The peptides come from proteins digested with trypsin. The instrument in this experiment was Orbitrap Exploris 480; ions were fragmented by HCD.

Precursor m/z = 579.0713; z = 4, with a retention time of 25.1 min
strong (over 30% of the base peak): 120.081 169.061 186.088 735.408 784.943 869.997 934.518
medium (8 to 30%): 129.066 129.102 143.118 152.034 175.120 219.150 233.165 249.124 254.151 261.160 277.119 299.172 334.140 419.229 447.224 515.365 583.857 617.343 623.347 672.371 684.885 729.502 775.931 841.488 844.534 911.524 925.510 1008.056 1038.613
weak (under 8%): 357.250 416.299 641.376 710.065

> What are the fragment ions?
120.08: immonium F
169.06: b2-NH3
175.12: y1
186.09: b2
233.17: internal IF-CO
249.12: internal FE-CO
261.16: internal IF
277.12: internal FE
299.17: b3
334.14: internal FEG
416.30: y3
447.22: internal IFEG
515.37: y4
583.86: y10(2+)
623.35: y17(3+)
641.38: y11(2+)
672.37: y18(3+)
684.89: y12(2+)
710.07: y19(3+)
729.50: y6
735.41: y13(2+)
775.93: y14-H2O(2+)
784.94: y14(2+)
841.49: y15(2+)
844.53: y7
870.00: y16(2+)
925.51: y17-H2O(2+)
934.52: y17(2+)
1008.06: y18(2+)
1038.61: y9

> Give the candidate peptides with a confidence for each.
GQIFEGIVTSDKGHDTIVIKR (99%)

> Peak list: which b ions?
b2 and b3.

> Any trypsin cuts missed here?
n = 2; after K12 and K20.